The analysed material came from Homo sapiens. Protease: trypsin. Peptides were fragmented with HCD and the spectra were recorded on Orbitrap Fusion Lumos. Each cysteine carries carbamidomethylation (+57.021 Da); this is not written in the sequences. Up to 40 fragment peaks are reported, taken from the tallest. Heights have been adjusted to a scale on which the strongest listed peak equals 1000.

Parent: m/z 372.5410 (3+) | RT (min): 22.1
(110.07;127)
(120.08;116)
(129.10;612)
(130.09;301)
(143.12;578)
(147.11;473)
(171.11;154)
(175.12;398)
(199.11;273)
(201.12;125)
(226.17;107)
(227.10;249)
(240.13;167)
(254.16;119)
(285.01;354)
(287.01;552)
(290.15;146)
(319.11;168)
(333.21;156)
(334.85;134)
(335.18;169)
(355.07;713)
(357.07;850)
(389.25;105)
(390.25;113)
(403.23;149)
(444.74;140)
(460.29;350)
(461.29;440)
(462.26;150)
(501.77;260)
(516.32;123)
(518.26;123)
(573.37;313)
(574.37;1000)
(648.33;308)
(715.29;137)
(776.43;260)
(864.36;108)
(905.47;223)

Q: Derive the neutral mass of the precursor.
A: Applying (m/z − 1.00728) × 3 yields 1114.601 Da.

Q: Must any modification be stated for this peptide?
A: None to report.

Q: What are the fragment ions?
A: {"129.10": "y1-H2O", "130.09": "y1-NH3", "147.11": "y1", "333.21": "y3", "334.85": "y8 3+", "335.18": "y8 3+ isotope", "462.26": "y4", "501.77": "y8 2+", "648.33": "y5", "776.43": "y6", "905.47": "y7"}

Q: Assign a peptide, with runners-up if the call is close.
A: LPEKWESVK (almost certain)